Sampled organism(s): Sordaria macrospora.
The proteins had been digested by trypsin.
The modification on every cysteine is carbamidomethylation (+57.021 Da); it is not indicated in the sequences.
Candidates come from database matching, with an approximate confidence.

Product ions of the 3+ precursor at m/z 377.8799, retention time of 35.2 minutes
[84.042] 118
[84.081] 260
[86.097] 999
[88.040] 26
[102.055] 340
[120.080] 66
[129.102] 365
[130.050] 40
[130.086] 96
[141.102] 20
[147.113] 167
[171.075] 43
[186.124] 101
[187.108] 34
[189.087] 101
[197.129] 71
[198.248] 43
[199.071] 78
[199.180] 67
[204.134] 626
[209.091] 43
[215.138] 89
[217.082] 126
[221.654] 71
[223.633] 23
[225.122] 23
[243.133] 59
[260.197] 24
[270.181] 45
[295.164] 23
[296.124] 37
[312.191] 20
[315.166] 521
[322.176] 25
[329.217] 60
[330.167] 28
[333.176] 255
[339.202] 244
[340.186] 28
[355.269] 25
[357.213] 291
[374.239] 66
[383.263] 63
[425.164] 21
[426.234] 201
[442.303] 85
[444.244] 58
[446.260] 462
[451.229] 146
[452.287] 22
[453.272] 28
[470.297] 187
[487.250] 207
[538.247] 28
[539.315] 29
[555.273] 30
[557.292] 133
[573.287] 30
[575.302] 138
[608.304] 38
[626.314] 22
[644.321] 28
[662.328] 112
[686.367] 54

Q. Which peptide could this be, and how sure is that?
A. LDKLSEEGIK
P(correct): 99%

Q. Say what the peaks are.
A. imm. L/I at 86.097, y4 at 446.260, y1-H2O at 129.102, imm. E at 102.055, b3 at 357.213, imm. K-NH3 at 84.081, b3-H2O at 339.202, b4 at 470.297, y1 at 147.113, y5 at 575.302, y5-H2O at 557.292, y6 at 662.328, y1-NH3 at 130.086, a4 at 442.303, a3 at 329.217, internal DKLS at 444.244, b6 at 686.367, b5-H2O at 539.315, y6-H2O at 644.321, b4-NH3 at 453.272, b3-NH3 at 340.186, internal LSE at 330.167, imm. D at 88.040, y2 at 260.197, y4++ at 223.633, b4-H2O at 452.287

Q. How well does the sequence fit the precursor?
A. By calculation the m/z is 377.8800, which means an error of -0.4 ppm.

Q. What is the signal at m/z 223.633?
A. That's y4++ at m/z 223.633, in other words the last 4 residues (EGIK), charge 2+.

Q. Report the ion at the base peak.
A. m/z 86.097 = imm. L/I; the immonium ion of leucine or isoleucine.